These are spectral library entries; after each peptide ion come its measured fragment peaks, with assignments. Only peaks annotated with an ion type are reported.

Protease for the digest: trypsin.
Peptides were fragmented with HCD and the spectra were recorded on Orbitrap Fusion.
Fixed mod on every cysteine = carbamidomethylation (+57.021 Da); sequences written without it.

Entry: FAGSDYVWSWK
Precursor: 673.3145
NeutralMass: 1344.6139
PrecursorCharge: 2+
MZ: [120.08, 129.10, 130.09, 136.08, 147.11, 159.09, 191.12, 216.10, 219.11, 274.12, 276.13, 333.19, 420.23, 606.31, 1127.52, 1198.56]
intensity: [1000, 254, 99, 396, 163, 135, 270, 74, 153, 66, 70, 72, 118, 135, 164, 69]
label: ["immonium F", "y1-H2O", "y1-NH3", "immonium Y", "y1", "immonium W", "a2", "int AGS", "b2", "int WS", "b3", "y2", "y3", "y4", "y9", "y10"]
Probability: 0.99

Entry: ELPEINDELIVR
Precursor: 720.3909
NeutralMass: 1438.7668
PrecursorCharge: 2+
MZ: [175.12, 215.14, 243.13, 274.19, 340.19, 387.27, 500.35, 599.32, 629.39, 744.42, 858.46, 971.55, 1100.59, 1197.64]
intensity: [754, 987, 257, 211, 271, 174, 162, 799, 323, 307, 1000, 959, 483, 621]
label: ["y1", "a2", "b2", "y2", "b3", "y3", "y4", "y10++", "y5", "y6", "y7", "y8", "y9", "y10"]
Probability: 0.99

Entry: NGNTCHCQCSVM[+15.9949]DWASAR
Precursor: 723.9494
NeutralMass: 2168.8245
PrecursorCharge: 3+
MZ: [159.09, 172.07, 175.12, 333.19, 404.23, 486.68, 590.31, 705.33, 788.37, 852.37, 887.44, 951.44, 974.47, 1038.47]
intensity: [235, 159, 398, 328, 658, 177, 679, 772, 662, 1000, 219, 204, 139, 309]
label: ["immonium W", "b2", "y1", "y3", "y4", "b8++", "y5", "y6", "y7-CH4SO", "y7", "y8-CH4SO", "y8", "y9-CH4SO", "y9"]
Probability: 0.99

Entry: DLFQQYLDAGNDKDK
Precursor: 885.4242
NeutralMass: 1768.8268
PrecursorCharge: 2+
MZ: [147.11, 201.12, 229.12, 244.09, 262.14, 300.15, 376.18, 390.23, 404.19, 504.24, 676.32, 747.36, 862.38, 975.47, 1138.53, 1249.56, 1266.58]
intensity: [529, 1000, 948, 176, 192, 169, 428, 206, 169, 175, 305, 515, 416, 541, 543, 209, 232]
label: ["y1", "a2", "b2", "int DAG", "y2", "int LDA", "b3", "y3", "int FQQ", "b4", "y6", "y7", "y8", "y9", "y10", "y11-NH3", "y11"]
Probability: 0.99